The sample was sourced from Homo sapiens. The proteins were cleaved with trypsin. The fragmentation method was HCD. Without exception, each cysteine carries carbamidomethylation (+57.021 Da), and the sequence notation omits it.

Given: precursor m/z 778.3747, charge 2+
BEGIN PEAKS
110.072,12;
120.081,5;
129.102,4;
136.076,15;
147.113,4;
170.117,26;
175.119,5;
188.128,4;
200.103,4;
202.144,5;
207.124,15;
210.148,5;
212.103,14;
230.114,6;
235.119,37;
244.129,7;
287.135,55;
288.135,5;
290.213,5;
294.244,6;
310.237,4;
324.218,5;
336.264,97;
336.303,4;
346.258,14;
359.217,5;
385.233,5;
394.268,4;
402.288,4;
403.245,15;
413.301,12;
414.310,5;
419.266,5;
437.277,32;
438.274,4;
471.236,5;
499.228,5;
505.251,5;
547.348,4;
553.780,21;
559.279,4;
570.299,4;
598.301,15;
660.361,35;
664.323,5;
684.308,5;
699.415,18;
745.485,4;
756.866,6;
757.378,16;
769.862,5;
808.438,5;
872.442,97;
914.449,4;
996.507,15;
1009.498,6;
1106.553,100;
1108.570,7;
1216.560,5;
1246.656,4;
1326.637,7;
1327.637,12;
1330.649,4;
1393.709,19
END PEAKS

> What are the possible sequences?
- [Carbamyl]-SVGYPHPDWIWR (99%)

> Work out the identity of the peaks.
175.119,y1
660.361,y4
872.442,y6
1009.498,y7
505.251,y7++
1106.553,y8
553.780,y8++
1326.637,y10
230.114,b2
287.135,b3
684.308,b6
757.378,y5-H2O
212.103,b2-H2O
769.862,precursor-NH3++
207.124,PH-CO internal
235.119,PH internal
110.072,imm(H)
136.076,imm(Y)

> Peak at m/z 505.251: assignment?
m/z 505.251 is identified as y7++, representing the last 7 residues (HPDWIWR), charge 2+.

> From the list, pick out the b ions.
b2, b3 and b6.

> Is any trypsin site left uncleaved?
None.